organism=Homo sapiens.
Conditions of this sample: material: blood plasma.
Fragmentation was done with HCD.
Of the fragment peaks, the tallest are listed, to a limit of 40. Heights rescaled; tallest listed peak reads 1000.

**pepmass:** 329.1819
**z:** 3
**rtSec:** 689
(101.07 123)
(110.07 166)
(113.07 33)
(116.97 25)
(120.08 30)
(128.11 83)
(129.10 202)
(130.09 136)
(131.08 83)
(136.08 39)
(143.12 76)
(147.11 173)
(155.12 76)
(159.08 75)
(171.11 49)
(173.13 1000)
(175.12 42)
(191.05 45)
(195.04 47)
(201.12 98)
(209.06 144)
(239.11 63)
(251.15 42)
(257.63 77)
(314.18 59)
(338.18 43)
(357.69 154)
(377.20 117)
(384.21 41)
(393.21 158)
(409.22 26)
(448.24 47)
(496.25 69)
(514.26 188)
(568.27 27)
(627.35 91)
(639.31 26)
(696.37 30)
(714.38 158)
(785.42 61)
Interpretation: TVASLHTEK
Reliability: near certain, 99%
Molecular formula: C42H72N12O15
Calculated mass: 984.5240 Da
Bonds covered: 6 of 8
From protein: Apolipoprotein B-100 (APOB, P04114)
Protein positions: 2856-2864
Organism: Homo sapiens
Measured neutral mass: 984.524 Da
Order not fixed by the main ion series: T1-V2, T7-E8
Assigned peaks: [(110.07, "imm. H"), (129.10, "y1-H2O"), (130.09, "y1-NH3"), (131.08, "internal AS-CO"), (143.12, "internal VA-CO"), (147.11, "y1"), (159.08, "internal AS"), (171.11, "internal VA"), (173.13, "a2"), (201.12, "b2"), (239.11, "internal HT"), (251.15, "internal LH"), (257.63, "y4²⁺"), (314.18, "y5²⁺"), (338.18, "internal SLH"), (357.69, "y6²⁺"), (377.20, "y3"), (384.21, "y7-H2O²⁺"), (393.21, "y7²⁺"), (409.22, "internal ASLH"), (496.25, "y4-H2O"), (514.26, "y4"), (627.35, "y5"), (696.37, "y6-H2O"), (714.38, "y6"), (785.42, "y7")]